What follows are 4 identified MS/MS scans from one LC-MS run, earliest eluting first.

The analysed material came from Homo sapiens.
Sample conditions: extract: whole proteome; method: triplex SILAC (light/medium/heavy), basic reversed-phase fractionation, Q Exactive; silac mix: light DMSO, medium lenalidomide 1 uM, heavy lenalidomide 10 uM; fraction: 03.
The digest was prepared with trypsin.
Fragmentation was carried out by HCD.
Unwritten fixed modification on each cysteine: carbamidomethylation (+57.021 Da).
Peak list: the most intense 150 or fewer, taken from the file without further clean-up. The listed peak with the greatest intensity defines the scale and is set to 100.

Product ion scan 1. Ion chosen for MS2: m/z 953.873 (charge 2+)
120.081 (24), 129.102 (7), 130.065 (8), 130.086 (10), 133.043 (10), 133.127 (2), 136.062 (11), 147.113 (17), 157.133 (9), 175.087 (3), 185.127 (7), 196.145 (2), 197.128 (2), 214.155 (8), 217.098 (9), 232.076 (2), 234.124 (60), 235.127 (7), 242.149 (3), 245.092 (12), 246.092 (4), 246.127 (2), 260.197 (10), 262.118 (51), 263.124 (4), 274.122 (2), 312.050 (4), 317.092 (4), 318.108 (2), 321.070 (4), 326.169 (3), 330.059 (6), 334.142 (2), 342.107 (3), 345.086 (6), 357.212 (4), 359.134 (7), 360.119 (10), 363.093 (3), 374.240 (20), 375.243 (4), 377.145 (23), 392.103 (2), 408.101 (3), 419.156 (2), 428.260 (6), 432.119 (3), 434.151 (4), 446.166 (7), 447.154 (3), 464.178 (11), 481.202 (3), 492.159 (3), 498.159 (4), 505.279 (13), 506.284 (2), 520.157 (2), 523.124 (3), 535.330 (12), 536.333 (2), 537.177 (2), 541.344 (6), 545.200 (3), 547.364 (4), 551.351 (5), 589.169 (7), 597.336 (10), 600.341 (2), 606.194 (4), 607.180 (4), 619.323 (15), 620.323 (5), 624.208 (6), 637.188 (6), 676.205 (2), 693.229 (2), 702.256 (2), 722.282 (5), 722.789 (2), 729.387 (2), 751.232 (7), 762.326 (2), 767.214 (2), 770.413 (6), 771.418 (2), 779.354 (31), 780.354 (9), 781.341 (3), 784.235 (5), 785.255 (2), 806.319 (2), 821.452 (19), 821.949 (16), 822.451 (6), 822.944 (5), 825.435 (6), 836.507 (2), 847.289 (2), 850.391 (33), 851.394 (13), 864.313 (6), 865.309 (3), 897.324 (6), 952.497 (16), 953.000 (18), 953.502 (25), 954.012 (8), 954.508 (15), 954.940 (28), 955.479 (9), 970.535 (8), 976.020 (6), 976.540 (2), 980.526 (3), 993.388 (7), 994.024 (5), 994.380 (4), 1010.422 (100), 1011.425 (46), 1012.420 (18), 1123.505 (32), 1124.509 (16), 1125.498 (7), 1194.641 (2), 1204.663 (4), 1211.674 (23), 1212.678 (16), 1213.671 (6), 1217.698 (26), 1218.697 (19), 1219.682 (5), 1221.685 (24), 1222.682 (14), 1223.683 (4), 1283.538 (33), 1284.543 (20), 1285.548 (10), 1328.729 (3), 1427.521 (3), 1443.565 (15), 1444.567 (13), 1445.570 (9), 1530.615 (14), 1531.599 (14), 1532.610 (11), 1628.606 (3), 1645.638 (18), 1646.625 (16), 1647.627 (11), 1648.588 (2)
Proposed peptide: NFDSCCICACNMNIK - very high, 99%
Precursor neutral mass: 1905.731 Da | Order taken from the database: N1-F2
Matched peaks: Imm-F 120.081, y1-H2O 129.102, y1-NH3 130.086, Imm-C(cam) 133.043, y1 147.113, internal CA 232.076, a2 234.124, a2 M+1 235.127, b2-NH3 245.092, internal NM 246.092, internal CI-CO 246.127, y2 260.197, b2 262.118, b2 M+1 263.124, internal CI 274.122, internal CC 321.070, y3-NH3 357.212, b3-H2O 359.134, b3-NH3 360.119, y3 374.240, y3 M+1 375.243, b3 377.145, internal CAC 392.103, internal SCC 408.101, internal CCI 434.151, b4-H2O 446.166, b4-NH3 447.154, b4 464.178, y4 505.279, y4 M+1 506.284, internal DSCC 523.124, b5-H2O 606.194, b5-NH3 607.180, y5 619.323, y5 M+1 620.323, b5 624.208, y11++ 722.282, y11++ M+1 722.789, y6-NH3 762.326, b6-NH3 767.214, y6 779.354, y6 M+1 780.354, b6 784.235, y7 850.391, y7 M+1 851.394, b7 897.324, y8-NH3 993.388, y8 1010.422, y8 M+1 1011.425, y8 M+2 1012.420, y9 1123.505, y9 M+1 1124.509, y10 1283.538, y10 M+1 1284.543, y10 M+2 1285.548, y11 1443.565, y11 M+1 1444.567, y11 M+2 1445.570, y13-NH3 1628.606, y13 1645.638

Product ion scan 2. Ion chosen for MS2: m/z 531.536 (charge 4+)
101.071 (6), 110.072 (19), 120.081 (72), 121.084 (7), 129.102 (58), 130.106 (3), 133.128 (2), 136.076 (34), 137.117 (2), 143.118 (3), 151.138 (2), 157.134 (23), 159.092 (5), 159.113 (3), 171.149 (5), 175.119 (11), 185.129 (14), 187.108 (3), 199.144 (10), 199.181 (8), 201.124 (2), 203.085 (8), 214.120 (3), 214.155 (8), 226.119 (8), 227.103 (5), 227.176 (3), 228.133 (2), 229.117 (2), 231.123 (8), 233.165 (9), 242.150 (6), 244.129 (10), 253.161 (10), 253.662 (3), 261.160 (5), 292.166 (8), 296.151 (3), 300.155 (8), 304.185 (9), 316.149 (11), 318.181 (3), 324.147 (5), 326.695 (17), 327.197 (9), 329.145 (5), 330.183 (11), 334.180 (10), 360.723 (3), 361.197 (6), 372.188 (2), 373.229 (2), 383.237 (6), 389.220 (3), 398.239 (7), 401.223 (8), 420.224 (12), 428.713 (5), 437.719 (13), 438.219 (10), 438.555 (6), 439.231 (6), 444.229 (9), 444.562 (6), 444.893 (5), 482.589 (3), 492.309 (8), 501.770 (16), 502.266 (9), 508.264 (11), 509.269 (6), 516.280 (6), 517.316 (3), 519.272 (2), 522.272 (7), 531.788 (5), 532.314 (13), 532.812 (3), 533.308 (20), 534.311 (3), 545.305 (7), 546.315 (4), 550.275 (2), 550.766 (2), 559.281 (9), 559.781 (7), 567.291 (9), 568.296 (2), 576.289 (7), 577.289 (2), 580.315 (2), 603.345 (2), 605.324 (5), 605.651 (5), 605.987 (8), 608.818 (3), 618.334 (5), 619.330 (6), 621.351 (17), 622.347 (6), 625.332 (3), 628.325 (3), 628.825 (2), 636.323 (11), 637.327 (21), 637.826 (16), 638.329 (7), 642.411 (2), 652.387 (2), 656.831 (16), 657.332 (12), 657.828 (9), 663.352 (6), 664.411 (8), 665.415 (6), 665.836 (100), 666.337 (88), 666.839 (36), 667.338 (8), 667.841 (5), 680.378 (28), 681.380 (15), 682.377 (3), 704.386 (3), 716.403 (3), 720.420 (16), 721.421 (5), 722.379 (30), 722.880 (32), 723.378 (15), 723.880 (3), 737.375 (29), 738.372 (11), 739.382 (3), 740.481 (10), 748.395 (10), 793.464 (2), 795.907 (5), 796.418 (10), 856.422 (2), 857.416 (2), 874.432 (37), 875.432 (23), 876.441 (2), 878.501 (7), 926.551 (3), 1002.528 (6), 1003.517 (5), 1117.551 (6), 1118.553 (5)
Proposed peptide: YKQIFLGGVDKHTQFWR - very high, 99%
Precursor neutral mass: 2122.115 Da | Order taken from the database: Y1-K2
Matched peaks: Imm-Q 101.071, Imm-H 110.072, Imm-F 120.081, Imm-F M+1 121.084, Imm-Y 136.076, Imm-W 159.092, y1 175.119, internal GGV 214.120, internal QI-CO 214.155, internal LGG 228.133, internal IF-CO 233.165, internal QI 242.150, internal DK 244.129, internal IF 261.160, b2 292.166, internal FLG 318.181, internal GGVD 329.145, y2 361.197, internal QIF 389.220, b3 420.224, y6-H2O++ 428.713, y6++ 437.719, y6++ M+1 438.219, y11+++ 444.229, y11+++ M+1 444.562, y11+++ M+2 444.893, y7++ 501.770, y3 508.264, y3 M+1 509.269, b4-NH3 516.280, internal KQIF 517.316, b4 533.308, b4 M+1 534.311, y8-H2O++ 550.275, y8-NH3++ 550.766, y8++ 559.281, y8++ M+1 559.781, y9++ 608.818, y10-H2O++ 628.325, y10-H2O++ M+1 628.825, y4 636.323, y10++ 637.327, y10++ M+1 637.826, y10++ M+2 638.329, y11-H2O++ 656.831, y11-H2O++ M+1 657.332, y11-H2O++ M+2 657.828, b5-NH3 663.352, y11++ 665.836, y11++ M+1 666.337, y11++ M+2 666.839, y11++ M+3 667.338, b5 680.378, b5 M+1 681.380, b5 M+2 682.377, y12++ 722.379, y12++ M+1 722.880, y12++ M+2 723.378, y12++ M+3 723.880, y5 737.375, y5 M+1 738.372, y5 M+2 739.382, b6 793.464, y13++ 795.907, y6-H2O 856.422, y6 874.432, y6 M+1 875.432, y6 M+2 876.441, y7 1002.528, y8 1117.551, y8 M+1 1118.553

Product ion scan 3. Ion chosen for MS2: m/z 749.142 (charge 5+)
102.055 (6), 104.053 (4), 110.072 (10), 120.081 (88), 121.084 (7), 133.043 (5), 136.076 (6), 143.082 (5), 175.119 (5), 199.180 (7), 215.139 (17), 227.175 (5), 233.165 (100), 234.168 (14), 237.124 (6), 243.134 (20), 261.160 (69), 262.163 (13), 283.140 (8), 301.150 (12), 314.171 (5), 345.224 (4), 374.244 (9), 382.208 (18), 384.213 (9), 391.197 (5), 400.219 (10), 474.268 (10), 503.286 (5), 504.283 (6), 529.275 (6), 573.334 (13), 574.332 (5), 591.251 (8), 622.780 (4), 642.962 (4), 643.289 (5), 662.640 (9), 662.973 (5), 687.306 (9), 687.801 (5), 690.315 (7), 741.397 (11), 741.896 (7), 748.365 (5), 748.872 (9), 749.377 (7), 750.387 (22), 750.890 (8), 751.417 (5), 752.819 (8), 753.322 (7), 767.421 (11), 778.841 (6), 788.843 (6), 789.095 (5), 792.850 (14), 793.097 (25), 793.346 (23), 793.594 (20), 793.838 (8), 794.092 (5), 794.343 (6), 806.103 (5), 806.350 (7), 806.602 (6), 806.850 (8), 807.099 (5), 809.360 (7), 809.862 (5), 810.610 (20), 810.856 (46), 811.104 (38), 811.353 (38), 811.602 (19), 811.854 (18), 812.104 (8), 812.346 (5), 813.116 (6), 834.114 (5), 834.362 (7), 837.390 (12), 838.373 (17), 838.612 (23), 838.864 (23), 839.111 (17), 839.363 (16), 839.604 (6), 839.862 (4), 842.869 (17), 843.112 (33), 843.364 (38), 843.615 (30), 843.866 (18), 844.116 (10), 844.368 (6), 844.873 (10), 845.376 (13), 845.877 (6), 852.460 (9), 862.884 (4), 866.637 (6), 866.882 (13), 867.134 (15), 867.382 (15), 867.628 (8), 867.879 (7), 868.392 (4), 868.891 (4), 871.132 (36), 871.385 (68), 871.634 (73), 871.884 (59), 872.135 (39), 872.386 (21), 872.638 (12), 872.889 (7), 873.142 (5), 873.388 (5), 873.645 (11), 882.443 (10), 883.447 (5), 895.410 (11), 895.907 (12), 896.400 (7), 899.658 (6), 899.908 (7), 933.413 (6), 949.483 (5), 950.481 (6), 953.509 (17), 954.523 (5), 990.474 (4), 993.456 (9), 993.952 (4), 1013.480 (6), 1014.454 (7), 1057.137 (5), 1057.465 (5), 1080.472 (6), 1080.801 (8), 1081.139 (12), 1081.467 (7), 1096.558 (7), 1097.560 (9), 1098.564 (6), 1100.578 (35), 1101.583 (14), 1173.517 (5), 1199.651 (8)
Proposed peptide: FLLEAGADQEHKTDEMHTALMEACMDGHVEVAR - very high, 99%
Precursor neutral mass: 3740.674 Da | Order taken from the database: F1-L2, A5-M16, T18-A19, G27-H28, V31-A32
Matched peaks: Imm-E 102.055, Imm-M 104.053, Imm-H 110.072, Imm-F 120.081, Imm-F M+1 121.084, Imm-C(cam) 133.043, y1 175.119, a2 233.165, a2 M+1 234.168, b2 261.160, b2 M+1 262.163, internal LEA 314.171, y3 345.224, b3 374.244, y7++ 384.213, y4 474.268, b4 503.286, y5 573.334, y11++ 622.780, y17+++ 642.962, y12++ 687.306, y13++ 752.819, y13++ M+1 753.322, y7 767.421, y14++ 809.360, y14++ M+1 809.862, y8 882.443, y8 M+1 883.447, y16++ 895.410, y16++ M+1 895.907, b16-NH3++ 899.908, y9 1013.480, b28+++ 1057.137, b28+++ M+1 1057.465, y29+++ 1080.472, y29+++ M+1 1080.801, y29+++ M+2 1081.139, y29+++ M+3 1081.467, y10 1173.517

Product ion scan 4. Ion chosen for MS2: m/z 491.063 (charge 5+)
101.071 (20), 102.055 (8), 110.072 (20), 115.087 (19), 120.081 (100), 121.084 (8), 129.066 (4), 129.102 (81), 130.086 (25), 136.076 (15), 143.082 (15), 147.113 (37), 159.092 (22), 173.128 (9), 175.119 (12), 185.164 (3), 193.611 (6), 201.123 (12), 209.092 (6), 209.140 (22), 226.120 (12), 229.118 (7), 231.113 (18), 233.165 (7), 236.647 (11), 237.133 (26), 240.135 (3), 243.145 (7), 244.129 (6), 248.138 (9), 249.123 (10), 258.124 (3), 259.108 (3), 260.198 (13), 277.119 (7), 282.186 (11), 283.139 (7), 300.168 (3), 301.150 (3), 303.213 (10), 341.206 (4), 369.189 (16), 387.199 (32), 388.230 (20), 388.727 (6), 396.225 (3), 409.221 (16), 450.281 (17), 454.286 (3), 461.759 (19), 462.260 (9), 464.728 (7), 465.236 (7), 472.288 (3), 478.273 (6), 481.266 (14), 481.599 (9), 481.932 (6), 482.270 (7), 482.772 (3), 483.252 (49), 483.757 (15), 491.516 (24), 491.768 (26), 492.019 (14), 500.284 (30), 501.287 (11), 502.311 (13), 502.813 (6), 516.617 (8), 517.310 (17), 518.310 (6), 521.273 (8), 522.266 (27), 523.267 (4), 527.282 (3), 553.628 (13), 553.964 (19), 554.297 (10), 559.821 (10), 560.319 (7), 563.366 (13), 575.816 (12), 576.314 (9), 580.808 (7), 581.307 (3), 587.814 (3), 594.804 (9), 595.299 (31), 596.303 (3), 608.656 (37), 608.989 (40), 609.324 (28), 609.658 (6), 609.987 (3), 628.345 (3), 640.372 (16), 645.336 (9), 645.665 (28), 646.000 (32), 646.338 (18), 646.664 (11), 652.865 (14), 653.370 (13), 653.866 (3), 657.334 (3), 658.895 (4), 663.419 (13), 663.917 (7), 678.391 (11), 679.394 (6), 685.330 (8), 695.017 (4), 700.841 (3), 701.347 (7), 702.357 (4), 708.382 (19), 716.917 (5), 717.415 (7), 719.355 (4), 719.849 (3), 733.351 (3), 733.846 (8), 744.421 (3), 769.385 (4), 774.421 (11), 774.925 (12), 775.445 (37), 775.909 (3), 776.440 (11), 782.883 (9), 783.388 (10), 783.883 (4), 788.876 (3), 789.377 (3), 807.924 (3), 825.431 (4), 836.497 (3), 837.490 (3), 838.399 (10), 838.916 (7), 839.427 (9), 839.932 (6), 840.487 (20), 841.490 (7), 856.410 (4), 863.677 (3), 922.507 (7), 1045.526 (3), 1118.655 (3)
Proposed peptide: NKGSLQFEDKWDFMRPIVLK - very high, 99%
Precursor neutral mass: 2450.279 Da | Order taken from the database: N1-K2, F7-E8, F13-V18
Matched peaks: Imm-Q 101.071, Imm-E 102.055, Imm-F 120.081, Imm-F M+1 121.084, y1-H2O 129.102, y1-NH3 130.086, y1 147.113, Imm-W 159.092, b2-NH3 226.120, b2 243.145, y2 260.198, b3-NH3 283.139, b3 300.168, b4-H2O 369.189, b4 387.199, a5 472.288, y11+++ 478.273, b5-NH3 483.252, b5 500.284, b5 M+1 501.287, y8++ 502.311, y8++ M+1 502.813, y12+++ 516.617, y9++ 559.821, y9++ M+1 560.319, y14+++ 608.656, y14+++ M+1 608.989, y14+++ M+2 609.324, y14+++ M+3 609.658, b6 628.345, y10++ 652.865, y10++ M+1 653.370, y10++ M+2 653.866, y11++ 716.917, y11++ M+1 717.415, y12++ 774.421, y12++ M+1 774.925, b13-H2O++ 789.377, y9 1118.655